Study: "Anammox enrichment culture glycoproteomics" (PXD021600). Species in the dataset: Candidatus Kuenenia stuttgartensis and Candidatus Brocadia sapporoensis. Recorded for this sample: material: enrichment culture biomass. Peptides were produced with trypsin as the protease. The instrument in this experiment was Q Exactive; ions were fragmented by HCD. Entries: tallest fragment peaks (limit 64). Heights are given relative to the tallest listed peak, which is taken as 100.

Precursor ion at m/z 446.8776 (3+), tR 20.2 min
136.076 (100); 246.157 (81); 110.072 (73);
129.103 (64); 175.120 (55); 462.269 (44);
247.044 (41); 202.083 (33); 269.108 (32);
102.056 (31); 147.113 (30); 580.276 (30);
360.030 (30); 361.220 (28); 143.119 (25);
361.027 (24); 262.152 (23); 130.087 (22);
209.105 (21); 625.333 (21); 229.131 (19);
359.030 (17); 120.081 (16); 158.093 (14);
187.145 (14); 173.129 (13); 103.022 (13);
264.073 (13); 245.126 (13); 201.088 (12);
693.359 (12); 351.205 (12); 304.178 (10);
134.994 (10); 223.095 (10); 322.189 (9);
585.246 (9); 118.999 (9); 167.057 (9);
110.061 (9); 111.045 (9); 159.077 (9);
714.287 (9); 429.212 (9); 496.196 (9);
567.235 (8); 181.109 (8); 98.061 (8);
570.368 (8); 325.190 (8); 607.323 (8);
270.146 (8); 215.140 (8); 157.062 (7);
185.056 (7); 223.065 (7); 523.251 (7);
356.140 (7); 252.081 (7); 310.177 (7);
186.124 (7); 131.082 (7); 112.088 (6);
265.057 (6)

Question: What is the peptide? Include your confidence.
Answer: MHSASAEYTVSR
Conf.: 99%

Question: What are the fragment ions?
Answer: {"immonium E": 102.06, "immonium H": 110.07, "immonium R-17": 112.09, "immonium Y": 136.08, "y1-17": 158.09, "y1": 175.12, "y2-17": 245.13, "y2": 262.15, "b2": 269.11, "b3": 356.14, "y3": 361.22, "y4": 462.27, "b5-18": 496.20, "b6-18": 567.24, "b6": 585.25, "y5-18": 607.32, "y5": 625.33, "b7": 714.29}

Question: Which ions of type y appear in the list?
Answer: y1, y2, y3, y4 and y5.

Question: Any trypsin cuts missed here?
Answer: No site was missed.

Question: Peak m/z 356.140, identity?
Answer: The m/z 356.140 peak is b3, meaning the first 3 residues (MHS), charge 1+.

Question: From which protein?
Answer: Lon protease (lon, Q1PXW3, Kuenenia stuttgartiensis), residues 307 to 318.